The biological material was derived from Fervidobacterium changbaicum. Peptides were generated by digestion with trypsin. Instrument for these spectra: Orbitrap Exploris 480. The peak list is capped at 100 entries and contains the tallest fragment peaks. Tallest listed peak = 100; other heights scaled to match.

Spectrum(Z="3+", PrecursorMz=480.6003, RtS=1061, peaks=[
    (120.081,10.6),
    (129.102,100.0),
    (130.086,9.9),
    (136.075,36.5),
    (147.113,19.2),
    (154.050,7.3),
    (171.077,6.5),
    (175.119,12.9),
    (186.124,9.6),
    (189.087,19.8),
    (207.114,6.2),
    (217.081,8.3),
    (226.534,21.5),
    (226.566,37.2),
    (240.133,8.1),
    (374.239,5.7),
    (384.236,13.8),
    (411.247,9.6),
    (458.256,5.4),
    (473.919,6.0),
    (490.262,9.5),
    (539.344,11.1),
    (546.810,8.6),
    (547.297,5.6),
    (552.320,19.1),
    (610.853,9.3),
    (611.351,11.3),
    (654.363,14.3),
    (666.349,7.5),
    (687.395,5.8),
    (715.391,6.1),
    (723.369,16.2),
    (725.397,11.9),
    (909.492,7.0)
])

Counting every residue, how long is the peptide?
A total of 13 residues.

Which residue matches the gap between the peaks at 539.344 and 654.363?
The distance between the peaks is 115.019, which fits the residue mass of aspartate (D), 115.027.

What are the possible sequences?
RGIGPAYADKVHR
Estimated confidence: near certain, 99%

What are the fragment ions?
| m/z | ion |
|---|---|
| 175.119 | y1 |
| 411.247 | y3 |
| 539.344 | y4 |
| 654.363 | y5 |
| 725.397 | y6 |
| 384.236 | b4 |
| 552.320 | b6 |
| 715.391 | b7 |
| 687.395 | a7 |
| 136.075 | Imm-Y |

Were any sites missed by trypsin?
Missed after R1 and K10; count 2.

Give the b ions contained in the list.
b4, b6 and b7.